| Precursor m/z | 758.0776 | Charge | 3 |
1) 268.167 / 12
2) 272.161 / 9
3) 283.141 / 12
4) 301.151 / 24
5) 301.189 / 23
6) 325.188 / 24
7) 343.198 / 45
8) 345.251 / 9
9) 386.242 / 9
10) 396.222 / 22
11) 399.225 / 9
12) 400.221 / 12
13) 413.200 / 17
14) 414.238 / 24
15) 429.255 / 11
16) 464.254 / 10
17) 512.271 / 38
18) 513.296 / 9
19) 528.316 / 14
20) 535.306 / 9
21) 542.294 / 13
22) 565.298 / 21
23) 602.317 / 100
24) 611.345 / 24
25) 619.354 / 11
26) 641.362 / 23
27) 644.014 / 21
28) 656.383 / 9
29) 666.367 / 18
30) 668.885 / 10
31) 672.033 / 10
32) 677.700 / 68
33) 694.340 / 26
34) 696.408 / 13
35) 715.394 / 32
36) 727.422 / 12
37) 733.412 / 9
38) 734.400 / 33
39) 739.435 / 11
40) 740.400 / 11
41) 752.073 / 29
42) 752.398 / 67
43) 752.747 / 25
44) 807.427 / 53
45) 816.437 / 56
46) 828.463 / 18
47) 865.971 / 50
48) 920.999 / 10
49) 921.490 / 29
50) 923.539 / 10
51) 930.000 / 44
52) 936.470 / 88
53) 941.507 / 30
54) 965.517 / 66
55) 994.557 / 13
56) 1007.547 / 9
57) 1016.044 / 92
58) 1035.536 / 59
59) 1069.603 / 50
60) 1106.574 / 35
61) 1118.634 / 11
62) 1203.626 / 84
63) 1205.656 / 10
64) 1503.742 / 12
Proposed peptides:
- AGITAQVKGDKPAVELETYGPK: near certain
PTMs: none
Precursor mass error: -0.0 ppm
Protein: Peptidyl-prolyl cis-trans isomerase (MXAN_7110, Q1CWK0)
Residues whose order the peaks leave open: G9-D10, G20-K22
Labelled peaks: 602.317 (y11 2+), 1016.044 (y19 2+), 936.470 (y8), 1203.626 (y11), 677.700 (y19 3+), 752.398 (y14 2+), 965.517 (y18 2+), 1035.536 (y9), 816.437 (y15 2+), 807.427 (y7), 865.971 (y16 2+), 1069.603 (b11), 343.198 (b4), 930.000 (y17 2+), 1106.574 (y10), 734.400 (y21 3+), 715.394 (y20 3+), 941.507 (b10), 921.490 (y17-NH3 2+), 752.073 (parent-H2O 3+), 694.340 (y6), 301.151 (int(TAQ)), 414.238 (b5), 325.188 (b4-H2O), 301.189 (y3), 641.362 (b7), 396.222 (b5-H2O), 565.298 (y5), 666.367 (y12 2+), 542.294 (b6), 283.141 (int(TAQ-H2O)), 400.221 (int(TAQV)), 268.167 (int(PAV)), 619.354 (b13 2+), 464.254 (y4), 920.999 (y17-H2O 2+), 668.885 (b14 2+), 386.242 (a5), 535.306 (b11 2+), 272.161 (int(GIT)), 733.412 (b15 2+)

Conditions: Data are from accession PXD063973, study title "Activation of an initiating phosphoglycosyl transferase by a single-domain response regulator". Sample organism: Myxococcus xanthus DK 1622. Protein cleavage by trypsin. Precursors were fragmented using HCD; instrument: Orbitrap Exploris 480.